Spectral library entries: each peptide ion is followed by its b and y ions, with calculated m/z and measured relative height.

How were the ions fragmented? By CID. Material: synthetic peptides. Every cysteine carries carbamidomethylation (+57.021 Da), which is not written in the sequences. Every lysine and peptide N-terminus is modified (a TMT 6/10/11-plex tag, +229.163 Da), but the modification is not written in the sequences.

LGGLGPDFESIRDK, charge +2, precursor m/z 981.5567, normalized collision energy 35
343.254/700 b1; 376.276/3000 y1; 400.276/800 b2; 457.297/1500 b3; 491.303/500 y2; 562.319/800 y7²⁺; 570.381/1700 b4; 619.833/200 y8²⁺; 627.403/1800 b5; 647.404/600 y3
668.359/200 y9²⁺; 696.870/400 y10²⁺; 724.456/200 b6; 736.409/300 b12²⁺; 753.412/300 y11²⁺; 760.488/400 y4; 781.922/300 y12²⁺; 793.922/4899 b13²⁺; 810.433/1300 y13²⁺; 839.482/9999 b7
847.520/2500 y5; 986.551/200 b8; 1115.593/1800 b9; 1123.631/9599 y7; 1202.625/200 b10; 1238.658/200 y8; 1315.710/400 b11; 1335.711/1400 y9; 1392.732/2099 y10; 1471.811/200 b12
1505.816/300 y11; 1562.838/400 y12; 1586.838/3401 b13; 1619.859/1200 y13

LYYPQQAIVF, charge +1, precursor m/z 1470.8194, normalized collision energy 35
506.318/1200 b2; 669.381/4099 b3; 766.434/100 b4; 802.446/800 y7; 894.492/1000 b5; 965.509/400 y8; 1022.551/2800 b6; 1093.588/5497 b7; 1128.572/100 y9; 1206.672/9101 b8
1305.740/9999 b9

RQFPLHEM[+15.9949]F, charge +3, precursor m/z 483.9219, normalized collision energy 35
166.086/445 y1; 313.122/1333 y2; 379.729/8002 b4²⁺; 386.271/445 b1; 436.271/1556 b5²⁺; 442.164/445 y3; 468.718/2889 y7²⁺; 504.801/9999 b6²⁺; 569.322/5778 b7²⁺; 579.223/222 y4
642.840/2222 b8²⁺; 871.535/222 b5

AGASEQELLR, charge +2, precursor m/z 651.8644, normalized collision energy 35
288.203/300 y2; 301.207/1700 b1; 358.229/1200 b2; 401.287/5698 y3; 429.266/2199 b3; 516.298/1800 b4; 530.330/400 y4; 645.341/3899 b5; 658.388/3300 y5; 773.399/2500 b6
787.431/600 y6; 874.463/3100 y7; 902.442/9999 b7; 945.500/900 y8; 1002.521/5297 y9; 1015.526/4899 b8; 1128.610/4499 b9

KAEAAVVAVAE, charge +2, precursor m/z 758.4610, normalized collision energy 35
514.829/1600 b6²⁺; 564.363/3300 b7²⁺; 587.340/100 y6; 599.882/9999 b8²⁺; 649.416/4799 b9²⁺; 684.934/3999 b10²⁺; 929.494/100 y10; 1028.651/400 b6; 1127.719/300 b7; 1198.756/200 b8

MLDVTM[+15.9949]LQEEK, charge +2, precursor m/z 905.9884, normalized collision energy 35
376.276/1999 y1; 589.322/9999 b3; 688.390/1999 b4; 789.438/1999 b5; 875.504/1999 y5; 1222.655/3999 y8